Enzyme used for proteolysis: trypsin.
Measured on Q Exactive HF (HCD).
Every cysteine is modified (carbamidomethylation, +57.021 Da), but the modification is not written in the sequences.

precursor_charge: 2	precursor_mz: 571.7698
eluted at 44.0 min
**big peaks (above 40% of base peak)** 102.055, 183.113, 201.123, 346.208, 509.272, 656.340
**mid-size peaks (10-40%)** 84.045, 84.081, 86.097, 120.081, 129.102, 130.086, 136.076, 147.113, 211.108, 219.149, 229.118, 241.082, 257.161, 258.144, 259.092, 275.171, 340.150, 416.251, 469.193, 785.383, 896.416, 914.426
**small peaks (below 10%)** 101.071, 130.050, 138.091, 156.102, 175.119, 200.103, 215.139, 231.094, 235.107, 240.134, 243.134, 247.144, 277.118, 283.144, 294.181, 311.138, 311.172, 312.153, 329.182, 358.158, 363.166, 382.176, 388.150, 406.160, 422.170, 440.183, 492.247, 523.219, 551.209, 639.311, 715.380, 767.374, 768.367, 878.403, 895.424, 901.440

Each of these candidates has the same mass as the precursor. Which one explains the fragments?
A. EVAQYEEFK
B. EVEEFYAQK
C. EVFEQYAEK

Option B: EVEEFYAQK.

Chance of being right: 99%
Explained peaks:
m/z 84.045: Imm-E-H2O
m/z 84.081: Imm-K-NH3
m/z 101.071: Imm-Q
m/z 102.055: a1
m/z 120.081: Imm-F
m/z 129.102: y1-H2O
m/z 130.086: y1-NH3
m/z 136.076: Imm-Y
m/z 147.113: y1
m/z 200.103: internal AQ
m/z 201.123: a2
m/z 211.108: b2-H2O
m/z 229.118: b2
m/z 235.107: internal YA
m/z 241.082: internal EE-H2O
m/z 257.161: y2-H2O
m/z 258.144: y2-NH3
m/z 259.092: internal EE
m/z 275.171: y2
m/z 277.118: internal EF
m/z 283.144: internal FY-CO
m/z 311.138: internal FY
m/z 329.182: y3-NH3
m/z 340.150: b3-H2O
m/z 346.208: y3
m/z 358.158: b3
m/z 363.166: internal YAQ
m/z 382.176: internal FYA
m/z 388.150: internal EEF-H2O
m/z 406.160: internal EEF
m/z 422.170: internal EFY-H2O
m/z 440.183: internal EFY
m/z 469.193: b4-H2O
m/z 492.247: y4-NH3
m/z 509.272: y4
m/z 639.311: y5-NH3
m/z 656.340: y5
m/z 767.374: y6-H2O
m/z 785.383: y6
m/z 896.416: y7-H2O
m/z 914.426: y7